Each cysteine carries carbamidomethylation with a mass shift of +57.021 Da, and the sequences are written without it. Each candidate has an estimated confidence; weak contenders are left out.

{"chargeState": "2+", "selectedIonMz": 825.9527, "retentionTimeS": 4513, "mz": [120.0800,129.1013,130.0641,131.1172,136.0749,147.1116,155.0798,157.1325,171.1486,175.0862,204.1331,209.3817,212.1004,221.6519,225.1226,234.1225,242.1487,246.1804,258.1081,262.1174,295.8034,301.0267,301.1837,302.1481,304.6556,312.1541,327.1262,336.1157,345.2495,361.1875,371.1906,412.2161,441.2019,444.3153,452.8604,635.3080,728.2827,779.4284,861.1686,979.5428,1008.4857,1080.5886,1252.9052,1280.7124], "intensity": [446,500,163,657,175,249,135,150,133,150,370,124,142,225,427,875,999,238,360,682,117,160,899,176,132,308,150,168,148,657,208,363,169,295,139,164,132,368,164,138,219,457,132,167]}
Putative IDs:
1. LQESLTSLGYDVVVK | 90%
Monoisotopic mass: 1649.8876 Da; Error: +2.0 ppm; Intensity explained: 36%; Cleavages seen: 9 of 14; Protein match: Uncharacterized protein (NITMOv2_1240, A0A0K2G9N9); Location: 267-281; Taxon: Nitrospira moscoviensis; Observed mass: 1649.891 Da
Fragment ions: 147.1116 y1 +K, 246.1804 y2 +V, 345.2495 y3 +V, 444.3153 y4 +V, 779.4284 y7 +GYD, 979.5428 y9 +SL, 1080.5886 y10 +T, 1280.7124 y12 +SL, 242.1487 b2 +LQ, 371.1906 b3 +E, 129.1013 y1-H2O, 225.1226 b2-NH3, 441.2019 b4-NH3, 336.1157 int. GYD, 136.0749 imm. Y

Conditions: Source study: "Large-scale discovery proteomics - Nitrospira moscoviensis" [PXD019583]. The specimen is from Nitrospira moscoviensis. Digestion: trypsin. The peptides were measured on Q Exactive.